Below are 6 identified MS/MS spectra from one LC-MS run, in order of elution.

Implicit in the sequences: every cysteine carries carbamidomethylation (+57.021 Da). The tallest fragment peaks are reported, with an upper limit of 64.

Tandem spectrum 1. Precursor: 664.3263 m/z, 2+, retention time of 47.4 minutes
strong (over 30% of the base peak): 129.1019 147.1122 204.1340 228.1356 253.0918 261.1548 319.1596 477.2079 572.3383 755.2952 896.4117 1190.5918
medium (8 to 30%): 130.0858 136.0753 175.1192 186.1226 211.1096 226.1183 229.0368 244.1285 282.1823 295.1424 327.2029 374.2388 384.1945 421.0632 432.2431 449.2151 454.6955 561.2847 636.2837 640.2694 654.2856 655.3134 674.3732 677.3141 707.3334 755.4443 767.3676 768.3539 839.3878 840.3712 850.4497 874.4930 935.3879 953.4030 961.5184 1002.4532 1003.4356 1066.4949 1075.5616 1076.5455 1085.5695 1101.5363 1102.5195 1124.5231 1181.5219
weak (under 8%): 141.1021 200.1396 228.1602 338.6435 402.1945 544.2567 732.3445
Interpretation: HDNSSILELDGK
Est. probability: 99%
Modifications: none
Protein match: Membrane-associated phosphatidylinositol transfer protein 2 (PITPNM2, Q9BZ72)
Marked peaks:
- 129.1019: y1-H2O
- 130.0858: y1-NH3
- 147.1122: y1
- 186.1226: y2-H2O
- 204.1340: y2
- 253.0918: b2
- 319.1596: y3
- 384.1945: b7++
- 402.1945: int(NSSI)
- 432.2431: y4
- 544.2567: y5-NH3
- 561.2847: y5
- 636.2837: b6-H2O
- 654.2856: b6
- 655.3134: precursor-H2O++
- 674.3732: y6
- 767.3676: b7
- 874.4930: y8
- 896.4117: b8
- 961.5184: y9
- 1075.5616: y10
- 1124.5231: b10
- 1181.5219: b11
- 1190.5918: y11
Probably mixed in: INVYYNEATGGK/2 at m/z 664.83, with b2 228.1356, y3 261.1548, b3 327.2029, y8 839.3878, y9 1002.4532

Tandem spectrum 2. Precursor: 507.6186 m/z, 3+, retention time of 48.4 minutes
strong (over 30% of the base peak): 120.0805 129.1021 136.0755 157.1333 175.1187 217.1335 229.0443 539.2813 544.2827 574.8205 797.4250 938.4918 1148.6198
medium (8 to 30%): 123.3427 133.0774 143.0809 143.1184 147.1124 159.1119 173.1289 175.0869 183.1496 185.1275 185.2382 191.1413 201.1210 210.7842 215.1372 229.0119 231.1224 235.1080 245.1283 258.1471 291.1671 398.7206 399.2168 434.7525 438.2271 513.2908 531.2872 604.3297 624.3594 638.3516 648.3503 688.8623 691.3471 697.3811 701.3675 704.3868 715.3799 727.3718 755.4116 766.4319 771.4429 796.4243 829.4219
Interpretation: KPFPIGDKVTFSGK
Est. probability: 99%
Modifications: none
Protein match: Actin-binding LIM protein 3 (ABLIM3, O94929)
Marked peaks:
- 120.0805: immonium F
- 129.1021: y1-H2O
- 147.1124: y1
- 291.1671: y3
- 438.2271: y4
- 539.2813: y5
- 574.8205: y11++
- 638.3516: y6
- 648.3503: y12++
- 755.4116: b7
- 766.4319: y7
- 938.4918: y9
- 1148.6198: y11

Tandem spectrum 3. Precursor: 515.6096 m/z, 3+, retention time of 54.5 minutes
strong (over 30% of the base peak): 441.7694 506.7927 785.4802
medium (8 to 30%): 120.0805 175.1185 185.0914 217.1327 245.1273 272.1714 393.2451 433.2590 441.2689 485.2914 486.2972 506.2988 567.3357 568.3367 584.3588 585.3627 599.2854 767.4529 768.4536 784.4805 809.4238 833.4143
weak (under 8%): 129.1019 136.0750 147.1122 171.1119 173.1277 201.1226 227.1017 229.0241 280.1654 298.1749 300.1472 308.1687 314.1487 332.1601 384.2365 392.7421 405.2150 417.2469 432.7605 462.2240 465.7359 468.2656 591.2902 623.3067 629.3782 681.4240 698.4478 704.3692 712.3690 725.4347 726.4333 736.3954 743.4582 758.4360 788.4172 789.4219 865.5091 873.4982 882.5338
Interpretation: GLHLSDIPIHDATR
Est. probability: 90%
Modifications: none
Protein match: Guanylate cyclase soluble subunit alpha-2 (GUCY1A2, P33402)
Marked peaks:
- 171.1119: b2
- 175.1185: y1
- 300.1472: y5++
- 308.1687: b3
- 405.2150: y7++
- 462.2240: y4
- 599.2854: y5
- 623.3067: b6
- 712.3690: y6
- 736.3954: b7
- 809.4238: y7

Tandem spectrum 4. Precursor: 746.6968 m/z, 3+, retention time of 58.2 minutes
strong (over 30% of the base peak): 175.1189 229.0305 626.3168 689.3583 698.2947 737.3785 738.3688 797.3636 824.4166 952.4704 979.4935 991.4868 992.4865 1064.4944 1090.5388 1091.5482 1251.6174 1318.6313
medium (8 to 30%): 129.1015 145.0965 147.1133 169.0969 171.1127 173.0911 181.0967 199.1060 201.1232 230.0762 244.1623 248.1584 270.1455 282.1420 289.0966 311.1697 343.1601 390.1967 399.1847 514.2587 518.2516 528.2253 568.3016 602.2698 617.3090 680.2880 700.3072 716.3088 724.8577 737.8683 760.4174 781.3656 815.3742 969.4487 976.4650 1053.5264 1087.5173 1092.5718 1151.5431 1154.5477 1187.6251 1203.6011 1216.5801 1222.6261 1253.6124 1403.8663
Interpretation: ATPATEESTVPTTQSSAM(ox)LATK
Est. probability: 90%
Modifications: oxidation on M18
Protein match: CaM kinase-like vesicle-associated protein (CAMKV, Q8NCB2)
Marked peaks:
- 129.1015: y1-H2O
- 145.0965: a2
- 147.1133: y1
- 173.0911: b2
- 248.1584: y2
- 270.1455: b3
- 399.1847: int(PATE)
- 518.2516: y10-H2O++
- 528.2253: int(PATEE)
- 617.3090: y12-H2O++
- 626.3168: y12++
- 700.3072: b7
- 737.3785: y7
- 760.4174: y8-CH4SO
- 824.4166: y8
- 952.4704: y9
- 969.4487: b10-H2O
- 976.4650: y19-NH3++
- 1053.5264: y10
- 1154.5477: y11
- 1187.6251: y12-CH4SO
- 1251.6174: y12

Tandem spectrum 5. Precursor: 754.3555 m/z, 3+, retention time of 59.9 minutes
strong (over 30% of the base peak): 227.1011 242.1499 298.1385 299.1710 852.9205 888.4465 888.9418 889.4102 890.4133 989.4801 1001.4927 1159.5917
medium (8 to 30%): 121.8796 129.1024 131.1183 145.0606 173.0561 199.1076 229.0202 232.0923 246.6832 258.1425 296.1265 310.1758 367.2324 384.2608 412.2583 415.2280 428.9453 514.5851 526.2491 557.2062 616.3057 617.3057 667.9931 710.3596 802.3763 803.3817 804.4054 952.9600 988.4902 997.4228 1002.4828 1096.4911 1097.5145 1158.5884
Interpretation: DGSPEAPASPEREEVALSEYK
Est. probability: 90%
Modifications: none
Protein match: Microtubule-associated protein 2 (MAP2, P11137)
Marked peaks:
- 129.1024: y1-H2O
- 145.0606: a2
- 173.0561: b2
- 232.0923: a3
- 298.1385: int(PEA)
- 310.1758: y2
- 526.2491: y4
- 667.9931: y18+++
- 710.3596: y6
- 804.4054: y14++
- 852.9205: y15++
- 888.4465: y16++
- 888.9418: y16++ M+1
- 952.9600: y17++
- 1001.4927: y18++

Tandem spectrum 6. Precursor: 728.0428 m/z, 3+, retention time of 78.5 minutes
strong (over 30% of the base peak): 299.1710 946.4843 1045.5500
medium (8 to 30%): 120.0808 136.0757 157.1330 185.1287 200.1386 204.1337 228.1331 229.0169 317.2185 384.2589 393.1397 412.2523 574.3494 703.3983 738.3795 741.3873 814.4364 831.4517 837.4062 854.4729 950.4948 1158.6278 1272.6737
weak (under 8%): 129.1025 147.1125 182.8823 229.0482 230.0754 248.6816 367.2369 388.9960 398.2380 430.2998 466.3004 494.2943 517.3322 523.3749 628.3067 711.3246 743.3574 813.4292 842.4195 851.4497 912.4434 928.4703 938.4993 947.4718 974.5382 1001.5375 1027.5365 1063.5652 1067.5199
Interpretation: IRNEDLIFNESLGQGTFTK
Est. probability: 90%
Modifications: none
Protein match: Tyrosine-protein kinase JAK2 (JAK2, O60674)
Marked peaks:
- 120.0808: immonium F
- 129.1025: y1-H2O
- 147.1125: y1
- 628.3067: b5
- 738.3795: y7
- 741.3873: b6
- 851.4497: y8
- 854.4729: b7
- 938.4993: y9
- 1001.5375: b8
- 1067.5199: y10
Probably mixed in: ALNIVDQEGSLLGK/2 at m/z 728.90, with b2 185.1287, y2 204.1337, b3 299.1710, y3 317.2185, b4 412.2523, y4 430.2998, y5 517.3322, y7 703.3983, y8 831.4517, y9 946.4843, y10 1045.5500, y11 1158.6278, y12 1272.6737

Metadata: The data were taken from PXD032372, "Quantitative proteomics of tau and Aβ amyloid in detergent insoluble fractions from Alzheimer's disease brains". The sample is from Homo sapiens. Proteins were subjected to digestion with trypsin. Fragmentation was carried out by HCD, with Orbitrap Eclipse as the instrument.